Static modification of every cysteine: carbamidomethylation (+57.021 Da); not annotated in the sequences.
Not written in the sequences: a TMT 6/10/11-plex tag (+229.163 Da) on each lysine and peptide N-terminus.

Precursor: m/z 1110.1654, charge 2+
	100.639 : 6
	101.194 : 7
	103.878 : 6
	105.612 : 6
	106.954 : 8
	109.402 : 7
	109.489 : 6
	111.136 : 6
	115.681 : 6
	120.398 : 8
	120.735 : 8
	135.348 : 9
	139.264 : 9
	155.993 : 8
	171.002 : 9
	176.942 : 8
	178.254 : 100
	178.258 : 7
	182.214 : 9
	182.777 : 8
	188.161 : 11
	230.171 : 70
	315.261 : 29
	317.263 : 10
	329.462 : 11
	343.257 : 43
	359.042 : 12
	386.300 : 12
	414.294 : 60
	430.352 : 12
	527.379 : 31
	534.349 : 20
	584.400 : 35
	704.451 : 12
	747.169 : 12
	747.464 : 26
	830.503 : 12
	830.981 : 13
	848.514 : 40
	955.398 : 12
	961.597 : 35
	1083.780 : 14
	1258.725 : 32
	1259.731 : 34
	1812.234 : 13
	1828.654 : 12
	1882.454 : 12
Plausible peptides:
1. IALGYTLPELTNAVTGK, 99%
Matched intensity: 56%
Bonds covered: 9 of 16
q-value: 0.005
Protein: Carbamoyl phosphate synthase large chain (carB, B8FT10)
Protein's organism: Desulfitobacterium hafniense
Matched peaks:
ion	m/z
y3 +TGK	534.349
y5 +AV	704.451
y10	1258.725
b1 +I	343.257
b2 +A	414.294
b3 +L	527.379
b4 +G	584.400
b5 +Y	747.464
b6 +T	848.514
b7 +L	961.597
b6-H2O	830.503
a1	315.261
a2	386.300
intact tag	230.171
y10 isotope	1259.731

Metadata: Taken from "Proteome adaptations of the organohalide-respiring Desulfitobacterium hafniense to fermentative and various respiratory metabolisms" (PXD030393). Species of origin: Desulfitobacterium hafniense DCB-2. Conditions of this sample: strain: DCB-2; material: cells; extract: OFF-Gel peptide fraction; fraction: 07. The proteins underwent trypsin digestion. Setup: Orbitrap Fusion Lumos, HCD.